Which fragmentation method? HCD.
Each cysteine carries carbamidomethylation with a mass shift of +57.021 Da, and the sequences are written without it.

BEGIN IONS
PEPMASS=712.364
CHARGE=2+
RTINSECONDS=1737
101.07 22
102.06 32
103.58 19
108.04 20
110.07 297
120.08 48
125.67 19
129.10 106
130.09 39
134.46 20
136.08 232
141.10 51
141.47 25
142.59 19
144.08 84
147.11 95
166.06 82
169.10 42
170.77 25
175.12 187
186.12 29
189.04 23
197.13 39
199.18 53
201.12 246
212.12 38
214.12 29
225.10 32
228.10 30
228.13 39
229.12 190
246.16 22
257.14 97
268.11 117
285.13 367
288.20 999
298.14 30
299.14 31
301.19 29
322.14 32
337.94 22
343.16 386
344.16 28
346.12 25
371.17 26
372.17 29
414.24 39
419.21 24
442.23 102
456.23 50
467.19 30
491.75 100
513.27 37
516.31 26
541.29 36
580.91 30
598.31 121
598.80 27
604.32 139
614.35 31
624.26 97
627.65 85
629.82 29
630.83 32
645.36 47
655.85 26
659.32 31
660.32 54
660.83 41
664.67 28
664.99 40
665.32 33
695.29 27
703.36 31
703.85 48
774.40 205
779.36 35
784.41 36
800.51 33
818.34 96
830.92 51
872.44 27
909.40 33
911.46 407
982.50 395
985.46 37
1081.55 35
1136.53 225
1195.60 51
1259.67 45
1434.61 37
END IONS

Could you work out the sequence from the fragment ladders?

In neutral form, the 2+ precursor at m/z 712.364 has a mass of 1422.713 Da.

The y ions, taken from the C-terminus, build up from water plus a proton (19.018):
y1 175.12: +156.10 = R
y2 288.20: +113.08 = L/I
y4 516.31: +228.11 = tentatively D + L/I, or E + V, or M + P, order unknown
y5 645.36: +129.05 = E
y6 774.40: +129.04 = E
y7 911.46: +137.06 = H
y8 982.50: +71.04 = A
y10 1195.60: +213.10 = tentatively N + V, order unknown
From the final y ion to the full peptide (MH+): 228.12 = tentatively D + L/I, or E + V, order unknown

The b ions, taken from the N-terminus, build up from a proton (1.007):
b2 229.12: +228.11 = tentatively D + L/I, or E + V, or M + P, order unknown
b3 343.16: +114.04 = N
b4 442.23: +99.07 = V
b5 513.27: +71.04 = A
b7 779.36: +266.09 = tentatively E + H, order unknown
b 1136.53: +357.17 = an open gap
What is left from the last b ion to MH+ less water: 269.18 = tentatively L/I + R, order unknown

Putting the steps together: <gap 228.11>NVAHEE<gap 228.11>LR. This is not a full sequence. L = Leu or Ile.

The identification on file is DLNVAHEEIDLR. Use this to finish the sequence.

228.11 = DL (calculated 228.111)
228.11 = ID (calculated 228.111)
Peptide mass: 1422.710 Da (calculated).

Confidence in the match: 0.99
Ion assignments: 288.20 (y2); 911.46 (y7); 982.50 (y8); 343.16 (b3); 110.07 (Imm-H); 201.12 (a2); 1136.53 (b10); 774.40 (y6); 229.12 (b2); 175.12 (y1); 598.31 (y10++); 442.23 (b4); 491.75 (y8++); 1195.60 (y10); 456.23 (y7++); 703.85 (precursor-NH3++); 645.36 (y5); 414.24 (a4); 228.13 (int LN); 513.27 (b5); 541.29 (y9++); 779.36 (b7); 102.06 (Imm-E); 703.36 (precursor-H2O++); 467.19 (int AHEE); 186.12 (int NV-CO); 214.12 (int NV); 516.31 (y4)